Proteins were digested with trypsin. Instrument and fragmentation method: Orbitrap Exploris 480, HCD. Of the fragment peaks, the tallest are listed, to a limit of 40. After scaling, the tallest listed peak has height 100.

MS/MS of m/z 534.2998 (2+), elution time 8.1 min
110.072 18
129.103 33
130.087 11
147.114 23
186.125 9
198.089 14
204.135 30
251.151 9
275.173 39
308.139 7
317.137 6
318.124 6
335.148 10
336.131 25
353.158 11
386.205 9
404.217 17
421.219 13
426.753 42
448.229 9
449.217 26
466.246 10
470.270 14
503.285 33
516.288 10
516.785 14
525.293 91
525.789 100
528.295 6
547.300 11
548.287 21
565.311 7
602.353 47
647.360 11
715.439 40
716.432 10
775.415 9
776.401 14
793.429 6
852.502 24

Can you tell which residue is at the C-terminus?
Lysine (K)

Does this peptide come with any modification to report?
No modification to report.

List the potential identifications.
- QSHLVVEAGK (99%)

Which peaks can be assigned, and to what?
147.11 y1, 204.14 y2, 275.17 y3, 404.22 y4, 503.29 y5, 602.35 y6, 715.44 y7, 852.50 y8, 426.75 y8^2, 470.27 y9^2, 353.16 b3, 466.25 b4, 565.31 b5, 793.43 b7, 129.10 y1-18, 130.09 y1-17, 186.13 y2-18, 386.21 y4-18, 198.09 b2-18, 335.15 b3-18, 336.13 b3-17, 448.23 b4-18, 449.22 b4-17, 547.30 b5-18, 548.29 b5-17, 647.36 b6-17, 775.42 b7-18, 776.40 b7-17, 525.29 precursor-18^2, 525.79 precursor-17^2, 251.15 internal HL, 110.07 imm. H

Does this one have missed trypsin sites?
No missed sites.